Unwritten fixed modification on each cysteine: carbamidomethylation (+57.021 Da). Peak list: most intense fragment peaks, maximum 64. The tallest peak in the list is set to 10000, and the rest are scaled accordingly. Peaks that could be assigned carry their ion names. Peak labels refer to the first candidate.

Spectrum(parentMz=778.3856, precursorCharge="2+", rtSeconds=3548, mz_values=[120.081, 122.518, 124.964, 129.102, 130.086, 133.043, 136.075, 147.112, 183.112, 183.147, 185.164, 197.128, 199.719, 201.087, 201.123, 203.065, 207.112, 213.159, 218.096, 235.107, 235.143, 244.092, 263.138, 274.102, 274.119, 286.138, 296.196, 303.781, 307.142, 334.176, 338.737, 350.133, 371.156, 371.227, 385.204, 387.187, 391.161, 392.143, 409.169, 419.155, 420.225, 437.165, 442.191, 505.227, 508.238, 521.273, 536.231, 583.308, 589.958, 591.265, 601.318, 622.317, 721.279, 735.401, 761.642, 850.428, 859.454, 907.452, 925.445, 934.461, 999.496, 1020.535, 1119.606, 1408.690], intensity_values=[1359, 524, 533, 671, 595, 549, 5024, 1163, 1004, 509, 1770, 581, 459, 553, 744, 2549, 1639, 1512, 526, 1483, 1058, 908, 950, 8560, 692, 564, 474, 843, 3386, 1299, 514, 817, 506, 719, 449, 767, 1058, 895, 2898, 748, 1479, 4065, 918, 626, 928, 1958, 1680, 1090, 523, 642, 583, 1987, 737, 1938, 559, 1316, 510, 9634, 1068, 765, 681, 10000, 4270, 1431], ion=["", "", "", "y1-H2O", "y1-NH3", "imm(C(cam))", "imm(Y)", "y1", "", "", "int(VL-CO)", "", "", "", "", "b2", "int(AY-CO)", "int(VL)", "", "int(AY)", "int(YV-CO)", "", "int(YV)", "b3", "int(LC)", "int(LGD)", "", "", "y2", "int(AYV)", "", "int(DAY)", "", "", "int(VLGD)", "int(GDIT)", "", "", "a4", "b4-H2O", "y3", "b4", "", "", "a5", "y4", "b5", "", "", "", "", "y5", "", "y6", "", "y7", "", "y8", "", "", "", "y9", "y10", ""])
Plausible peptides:
- SDAYVLGDITTLCK (0.99)
Formula: C67H110N16O24S
Calculated mass: 1554.7600 Da
Explained intensity: 77%
Backbone bonds with an ion: 12 of 13
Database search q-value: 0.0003
Source protein: Hemicentin-1-like (LOC116295302, A0A6P8I233)
Location: 157-170
Precursor neutral mass: 1554.757 Da
Specificity: one end was not made by the enzyme
Order not shown by the fragments: S1-D2

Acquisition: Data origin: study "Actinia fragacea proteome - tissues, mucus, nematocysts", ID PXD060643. Sample organism: Actinia fragacea. Sample conditions: extract: SDT buffer protein extract, trypsin digest. Digestion was done with trypsin. Fragmentation was carried out by HCD, with Q Exactive HF as the instrument.